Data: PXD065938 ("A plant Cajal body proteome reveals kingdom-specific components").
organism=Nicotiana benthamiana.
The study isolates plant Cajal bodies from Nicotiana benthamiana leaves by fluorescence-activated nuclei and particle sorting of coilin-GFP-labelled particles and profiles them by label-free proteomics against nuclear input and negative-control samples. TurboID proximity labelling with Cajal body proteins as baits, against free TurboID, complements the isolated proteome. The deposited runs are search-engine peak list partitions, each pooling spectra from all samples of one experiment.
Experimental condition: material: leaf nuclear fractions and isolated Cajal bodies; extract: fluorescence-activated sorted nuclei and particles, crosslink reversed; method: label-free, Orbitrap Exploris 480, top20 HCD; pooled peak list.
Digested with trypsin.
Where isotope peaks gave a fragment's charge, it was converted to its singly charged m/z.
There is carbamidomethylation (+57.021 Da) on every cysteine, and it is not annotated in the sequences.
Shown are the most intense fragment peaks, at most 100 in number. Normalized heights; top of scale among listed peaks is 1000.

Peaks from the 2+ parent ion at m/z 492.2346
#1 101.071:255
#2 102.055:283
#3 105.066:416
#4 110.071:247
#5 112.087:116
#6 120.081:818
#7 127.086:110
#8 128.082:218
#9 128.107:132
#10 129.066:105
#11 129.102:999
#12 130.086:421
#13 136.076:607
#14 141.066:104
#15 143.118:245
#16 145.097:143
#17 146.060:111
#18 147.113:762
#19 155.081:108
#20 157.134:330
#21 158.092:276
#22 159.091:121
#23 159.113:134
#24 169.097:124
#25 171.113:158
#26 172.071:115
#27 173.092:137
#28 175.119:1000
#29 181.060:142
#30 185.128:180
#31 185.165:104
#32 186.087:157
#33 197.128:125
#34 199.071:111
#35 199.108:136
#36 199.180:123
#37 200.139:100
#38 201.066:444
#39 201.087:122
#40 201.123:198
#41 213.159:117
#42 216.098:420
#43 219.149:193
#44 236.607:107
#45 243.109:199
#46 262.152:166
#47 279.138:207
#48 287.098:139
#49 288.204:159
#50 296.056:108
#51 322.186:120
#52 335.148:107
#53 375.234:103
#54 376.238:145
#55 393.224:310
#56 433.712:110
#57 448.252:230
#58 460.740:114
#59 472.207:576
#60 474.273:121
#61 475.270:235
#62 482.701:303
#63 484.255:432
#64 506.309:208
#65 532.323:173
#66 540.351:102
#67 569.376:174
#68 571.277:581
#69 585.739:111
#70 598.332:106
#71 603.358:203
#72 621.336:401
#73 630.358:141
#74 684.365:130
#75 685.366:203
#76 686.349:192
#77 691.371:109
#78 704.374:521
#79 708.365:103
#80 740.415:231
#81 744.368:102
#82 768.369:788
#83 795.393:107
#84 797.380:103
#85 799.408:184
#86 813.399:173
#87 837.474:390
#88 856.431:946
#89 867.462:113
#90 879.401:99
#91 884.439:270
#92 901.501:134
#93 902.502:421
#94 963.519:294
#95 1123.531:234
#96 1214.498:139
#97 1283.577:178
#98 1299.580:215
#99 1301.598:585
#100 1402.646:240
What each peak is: 101.071 Imm-Q, 112.087 Imm-R-NH3, 120.081 Imm-F, 158.092 y1-NH3, 175.119 y1, 199.071 b2-NH3, 216.098 b2, 322.186 y2, 393.224 y3, 506.309 y4, 621.336 y5, 704.374 y6-CH4SO, 768.369 y6, 879.401 y7-NH3
Proposed peptide: SQM[Oxidation]DIAFR
Match probability: 50%
Other contenders: SQM[Oxidation]DLAFR, probability 50%
Mass alone cannot separate the I and L versions.
Observed mass: 982.455 Da